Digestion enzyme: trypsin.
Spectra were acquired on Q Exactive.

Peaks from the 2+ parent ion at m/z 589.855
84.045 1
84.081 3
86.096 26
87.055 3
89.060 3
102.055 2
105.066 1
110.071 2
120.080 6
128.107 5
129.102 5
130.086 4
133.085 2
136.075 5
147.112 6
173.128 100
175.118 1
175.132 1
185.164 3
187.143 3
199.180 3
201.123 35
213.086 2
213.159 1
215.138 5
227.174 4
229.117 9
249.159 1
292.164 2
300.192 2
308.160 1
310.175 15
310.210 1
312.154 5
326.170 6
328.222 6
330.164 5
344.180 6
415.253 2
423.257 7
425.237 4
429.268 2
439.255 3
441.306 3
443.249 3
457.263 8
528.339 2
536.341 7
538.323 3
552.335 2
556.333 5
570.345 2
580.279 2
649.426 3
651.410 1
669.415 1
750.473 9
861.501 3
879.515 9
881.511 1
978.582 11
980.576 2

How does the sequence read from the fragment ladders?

Precursor: m/z 589.855; charge: 2+; neutral mass: 1177.695 Da.

y series, read from the C-terminus, beginning at water plus a proton (19.018):
y1 147.112: +128.094 = K
y2 310.175: +163.063 = Y
y3 423.257: +113.082 = L/I
y4 536.341: +113.084 = L/I
y5 649.426: +113.085 = L/I
y6 750.473: +101.047 = T
y7 879.515: +129.042 = E
y8 978.582: +99.067 = V
Spacing between the final y ion and MH+: 200.12 = a mass that would fit L/I + S, or T + V

b series, read from the N-terminus, beginning at a proton (1.007):
b2 201.123: +200.116 = a mass that would fit L/I + S, or T + V
b3 300.192: +99.069 = V

These singly charged ions give only part of the sequence: [200.116 Da]VETLLLYK. Mass does not tell L from I, so L stands for either.

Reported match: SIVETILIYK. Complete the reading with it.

- SI: calculated 200.116, observed 200.116
Its calculated mass is 1177.696 Da, and the precursor gives 1177.695.

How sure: firm, 99%
Annotated peaks: 173.128 [a2], 201.123 [b2], 86.096 [imm L/I], 310.175 [y2], 978.582 [y8], 750.473 [y6], 229.117 [internal VE], 879.515 [y7], 457.263 [internal ETIL], 423.257 [y3], 536.341 [y4], 344.180 [internal ETI], 147.112 [y1], 326.170 [internal ETI-H2O], 328.222 [internal TIL], 129.102 [y1-H2O], 136.075 [imm Y], 330.164 [internal VET], 215.138 [internal TI], 312.154 [internal VET-H2O], 227.174 [internal IL], 130.086 [y1-NH3], 84.081 [imm K-NH3], 443.249 [internal IVET], 441.306 [internal TILI], 187.143 [internal TI-CO], 861.501 [y7-H2O], 185.164 [internal IV-CO], 649.426 [y5], 199.180 [internal IL-CO], 300.192 [b3], 292.164 [y2-H2O], 102.055 [imm E], 213.159 [internal IV], 84.045 [imm E-H2O], 310.210 [internal TIL-H2O]